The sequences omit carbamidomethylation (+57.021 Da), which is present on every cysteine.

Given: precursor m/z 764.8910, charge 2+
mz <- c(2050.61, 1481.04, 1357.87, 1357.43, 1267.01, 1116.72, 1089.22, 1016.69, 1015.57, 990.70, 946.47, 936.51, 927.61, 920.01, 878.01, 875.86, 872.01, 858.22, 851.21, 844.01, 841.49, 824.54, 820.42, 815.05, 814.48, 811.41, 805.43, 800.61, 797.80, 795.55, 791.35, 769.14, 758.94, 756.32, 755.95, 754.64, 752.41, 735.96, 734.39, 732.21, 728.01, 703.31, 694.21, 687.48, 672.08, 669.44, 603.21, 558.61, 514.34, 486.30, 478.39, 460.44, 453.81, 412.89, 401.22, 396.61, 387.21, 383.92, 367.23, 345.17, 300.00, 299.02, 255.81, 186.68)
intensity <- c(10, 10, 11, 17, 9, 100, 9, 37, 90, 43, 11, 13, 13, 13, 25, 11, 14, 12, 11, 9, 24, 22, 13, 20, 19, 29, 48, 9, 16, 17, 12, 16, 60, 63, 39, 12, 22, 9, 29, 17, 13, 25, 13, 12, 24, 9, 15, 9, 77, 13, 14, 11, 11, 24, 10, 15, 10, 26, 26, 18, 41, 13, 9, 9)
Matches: {"GELITPIAMEEGLR": "99%"}
Mods: none
Theoretical neutral mass: 1527.7967 Da
Error: -19.1 ppm
Intensity explained: 41%
Backbone bonds with an ion: 8 of 13
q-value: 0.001
From protein: Elongation factor Tu (tuf, A0A975BGK9)
Location: 373-386
Measured neutral mass: 1527.767 Da
Residues the ladder does not order: G1-E2, P6-I7, G12-R14
Assignments: 300.00 is b3; 345.17 is y3; 486.30 is a5; 514.34 is b5; 603.21 is y5; 672.08 is y12(2+); 734.39 is y6; 756.32 is precursor-18(2+); 795.55 is b8; 805.43 is y7; 1015.57 is y9; 1016.69 is y9 isotope; 1116.72 is y10

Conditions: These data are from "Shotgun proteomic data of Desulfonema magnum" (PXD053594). The biological source of the sample is Desulfonema magnum str. Montpellier. The study asks how the sulfate-reducing Desulfobacteraceae family achieves its broad substrate range, using proteogenomics of six representative species grown on many substrates. This dataset holds shotgun proteomes of Desulfonema magnum cells grown with different single organic substrates (aliphatic acids and aromatic compounds), one run per substrate here. The digest was prepared with trypsin. Spectra from Bruker Daltonics amaZon series. MS2 resolution: low (0.5 m/z tolerance).